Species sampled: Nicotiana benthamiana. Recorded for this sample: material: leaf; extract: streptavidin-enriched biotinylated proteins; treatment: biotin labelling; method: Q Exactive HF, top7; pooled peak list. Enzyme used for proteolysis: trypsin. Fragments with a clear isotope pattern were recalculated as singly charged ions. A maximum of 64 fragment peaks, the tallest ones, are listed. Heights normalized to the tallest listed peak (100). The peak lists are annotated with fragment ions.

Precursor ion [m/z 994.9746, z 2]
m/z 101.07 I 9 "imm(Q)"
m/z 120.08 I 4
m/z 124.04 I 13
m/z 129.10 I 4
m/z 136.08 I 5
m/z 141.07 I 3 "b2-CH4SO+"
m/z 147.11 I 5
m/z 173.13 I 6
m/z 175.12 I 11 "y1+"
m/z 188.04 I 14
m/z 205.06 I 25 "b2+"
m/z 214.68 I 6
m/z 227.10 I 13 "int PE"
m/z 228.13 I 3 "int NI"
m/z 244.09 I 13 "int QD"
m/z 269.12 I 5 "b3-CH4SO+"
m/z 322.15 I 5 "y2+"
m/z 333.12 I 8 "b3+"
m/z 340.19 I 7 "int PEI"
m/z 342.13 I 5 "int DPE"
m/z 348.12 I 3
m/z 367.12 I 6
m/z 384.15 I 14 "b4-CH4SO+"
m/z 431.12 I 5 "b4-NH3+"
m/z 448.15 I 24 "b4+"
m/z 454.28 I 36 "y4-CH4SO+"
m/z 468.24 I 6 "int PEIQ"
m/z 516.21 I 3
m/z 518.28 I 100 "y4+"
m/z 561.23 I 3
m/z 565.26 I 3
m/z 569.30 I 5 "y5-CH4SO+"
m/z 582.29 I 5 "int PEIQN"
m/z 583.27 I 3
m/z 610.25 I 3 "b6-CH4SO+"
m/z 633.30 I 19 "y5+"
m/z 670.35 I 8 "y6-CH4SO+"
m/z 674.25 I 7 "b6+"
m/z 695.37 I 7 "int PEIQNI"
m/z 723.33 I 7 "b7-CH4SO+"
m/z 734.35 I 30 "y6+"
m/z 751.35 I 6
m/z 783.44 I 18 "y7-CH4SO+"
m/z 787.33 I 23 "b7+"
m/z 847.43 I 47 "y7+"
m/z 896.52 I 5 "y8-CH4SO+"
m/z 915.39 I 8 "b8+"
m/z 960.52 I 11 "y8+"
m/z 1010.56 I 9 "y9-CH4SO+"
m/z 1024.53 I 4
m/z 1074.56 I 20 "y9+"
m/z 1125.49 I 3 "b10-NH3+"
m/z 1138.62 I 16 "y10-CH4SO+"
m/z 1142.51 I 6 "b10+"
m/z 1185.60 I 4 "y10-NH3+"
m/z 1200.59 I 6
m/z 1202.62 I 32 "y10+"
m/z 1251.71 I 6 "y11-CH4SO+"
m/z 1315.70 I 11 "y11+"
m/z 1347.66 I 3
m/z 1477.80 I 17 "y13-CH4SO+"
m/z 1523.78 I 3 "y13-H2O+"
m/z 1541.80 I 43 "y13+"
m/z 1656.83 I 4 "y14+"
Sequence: GM[Oxidation]QDPEIQNILTDPVM[Oxidation]R
How sure: 0.99
Lower-ranked matches: none
Intensity explained: 87%
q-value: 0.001
Neutral mass: 1987.935 Da